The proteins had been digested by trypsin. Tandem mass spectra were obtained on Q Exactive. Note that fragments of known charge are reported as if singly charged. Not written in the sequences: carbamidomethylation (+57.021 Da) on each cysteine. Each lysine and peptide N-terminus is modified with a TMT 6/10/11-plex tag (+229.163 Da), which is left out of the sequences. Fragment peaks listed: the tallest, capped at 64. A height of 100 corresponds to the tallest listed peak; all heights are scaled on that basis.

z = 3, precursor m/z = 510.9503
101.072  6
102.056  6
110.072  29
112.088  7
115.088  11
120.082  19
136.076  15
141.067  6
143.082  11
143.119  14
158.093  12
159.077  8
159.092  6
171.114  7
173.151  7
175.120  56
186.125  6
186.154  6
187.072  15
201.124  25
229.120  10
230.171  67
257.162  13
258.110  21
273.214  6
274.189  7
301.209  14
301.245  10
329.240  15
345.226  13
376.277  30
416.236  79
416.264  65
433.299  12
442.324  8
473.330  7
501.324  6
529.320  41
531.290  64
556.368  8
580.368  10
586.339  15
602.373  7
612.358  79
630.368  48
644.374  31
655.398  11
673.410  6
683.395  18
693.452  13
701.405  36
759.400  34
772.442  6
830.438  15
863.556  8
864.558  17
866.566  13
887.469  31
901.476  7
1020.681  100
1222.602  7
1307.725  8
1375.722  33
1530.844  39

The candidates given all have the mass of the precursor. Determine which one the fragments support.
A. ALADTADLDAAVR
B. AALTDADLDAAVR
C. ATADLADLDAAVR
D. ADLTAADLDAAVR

D; ADLTAADLDAAVR. b and y ions matched to peaks: 12 for A, 12 for B, 12 for C and 16 for D.

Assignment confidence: 99%
Matched peaks:
112.09: immonium R-NH3
115.09: int. AA-CO
143.08: int. AA
143.12: int. AV-CO
158.09: y1-NH3
159.08: int. AD-CO
171.11: int. AV
175.12: y1
187.07: int. AD
201.12: int. DL-CO
229.12: int. DL
230.17: whole tag
257.16: y2-NH3
258.11: int. AAD
273.21: a1
274.19: y2
301.21: b1
345.23: y3
416.24: b2
416.26: y4
501.32: a3
529.32: b3
531.29: y5
602.37: a4
612.36: b4-H2O
630.37: b4
644.37: y6
673.41: a5
683.40: b5-H2O
701.41: b5
759.40: y7
772.44: b6
830.44: y8
887.47: b7
901.48: y9
1530.84: parent